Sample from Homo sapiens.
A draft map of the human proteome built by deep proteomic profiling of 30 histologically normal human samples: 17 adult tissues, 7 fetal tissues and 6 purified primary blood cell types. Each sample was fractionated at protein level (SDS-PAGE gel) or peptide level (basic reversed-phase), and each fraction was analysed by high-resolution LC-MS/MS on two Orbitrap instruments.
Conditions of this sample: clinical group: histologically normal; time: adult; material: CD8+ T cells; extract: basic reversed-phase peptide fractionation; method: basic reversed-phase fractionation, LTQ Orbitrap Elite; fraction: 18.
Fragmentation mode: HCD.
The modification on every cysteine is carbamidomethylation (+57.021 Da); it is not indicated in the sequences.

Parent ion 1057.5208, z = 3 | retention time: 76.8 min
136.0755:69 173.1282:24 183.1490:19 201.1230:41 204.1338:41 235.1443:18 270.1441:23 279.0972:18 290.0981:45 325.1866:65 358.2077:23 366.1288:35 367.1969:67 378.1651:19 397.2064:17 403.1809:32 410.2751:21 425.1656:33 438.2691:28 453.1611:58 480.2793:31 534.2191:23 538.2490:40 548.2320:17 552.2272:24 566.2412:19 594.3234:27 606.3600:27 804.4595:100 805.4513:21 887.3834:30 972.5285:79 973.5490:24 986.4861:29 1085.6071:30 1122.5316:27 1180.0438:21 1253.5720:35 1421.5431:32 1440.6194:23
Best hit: ISSDYVFDGTNPPYREEDIPAPLNLYGK (probable)
Modified residues: none; Molecular formula: C144H212N34O47; Theoretical neutral mass: 3169.5244 Da; Matched intensity: 61%; Species: Homo sapiens; Neutral mass: 3169.541 Da; Order not shown by the fragments: I1-S2, S3-D4, V6-A21, P22-L23, G27-K28
Matched peaks:
136.0755	imm Y
173.1282	a2+
201.1230	b2+
204.1338	y2+
270.1441	b3-H2O+
290.0981	internal SSD
325.1866	internal PLN
366.1288	internal SDY
367.1969	y3+
378.1651	internal DYV
397.2064	internal DIPA
403.1809	b4+
438.2691	internal PLNL
453.1611	internal SSDY
480.2793	y4+
538.2490	a5+
548.2320	b5-H2O+
566.2412	b5+
594.3234	y5+
606.3600	internal PAPLNL
804.4595	y7+